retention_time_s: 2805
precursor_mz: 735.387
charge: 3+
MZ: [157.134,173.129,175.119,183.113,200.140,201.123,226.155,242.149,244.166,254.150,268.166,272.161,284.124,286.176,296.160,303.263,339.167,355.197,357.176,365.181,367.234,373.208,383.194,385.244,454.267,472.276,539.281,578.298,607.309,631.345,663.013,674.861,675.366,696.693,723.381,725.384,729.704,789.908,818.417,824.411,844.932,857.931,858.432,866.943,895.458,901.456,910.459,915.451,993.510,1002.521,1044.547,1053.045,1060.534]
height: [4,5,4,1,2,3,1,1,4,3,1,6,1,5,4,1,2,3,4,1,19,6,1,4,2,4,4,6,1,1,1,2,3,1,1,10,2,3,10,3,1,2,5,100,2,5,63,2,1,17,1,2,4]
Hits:
1) VTK[+56.0262]SPGETSK[+56.0262]PRPFAGGGYR, 90%
Mods: propionylation on K3 and propionylation on K10
Explained intensity: 89%
Measured neutral mass: 2203.139 Da
Order taken from the database: P11-R12, P13-Y19
Ion assignments: 175.119 y1 +R | 824.411 y8 | 539.281 y10++ +PR | 631.345 y11++ +K[+56.0262] | 674.861 y12++ +S | 725.384 y13++ +T | 789.908 y14++ +E | 818.417 y15++ +G | 866.943 y16++ +P | 910.459 y17++ +S | 607.309 y17+++ | 1002.521 y18++ +K[+56.0262] | 1053.045 y19++ +T | 201.123 b2 +VT | 385.244 b3 +K[+56.0262] | 472.276 b4 +S | 1060.534 y10-NH3 | 857.931 y16-H2O++ | 858.432 y16-NH3++ | 901.456 y17-H2O++ | 993.510 y18-H2O++ | 183.113 b2-H2O | 367.234 b3-H2O | 454.267 b4-H2O | 173.129 a2 | 244.166 int K[+56.0262]S-CO | 254.150 int K[+56.0262]S-H2O | 268.166 int TK[+56.0262]-H2O | 272.161 int K[+56.0262]S | 284.124 int PGE | 286.176 int TK[+56.0262] | 355.197 int TK[+56.0262]S-H2O | 373.208 int TK[+56.0262]S | 675.366 y12++ isotope

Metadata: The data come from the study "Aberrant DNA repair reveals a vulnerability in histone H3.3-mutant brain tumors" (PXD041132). The sample originates from Homo sapiens. Sample details: strain: U2OS; material: cells (histone gel bands from total extract). Digestion was done with trypsin. Setup: Q Exactive HF, HCD.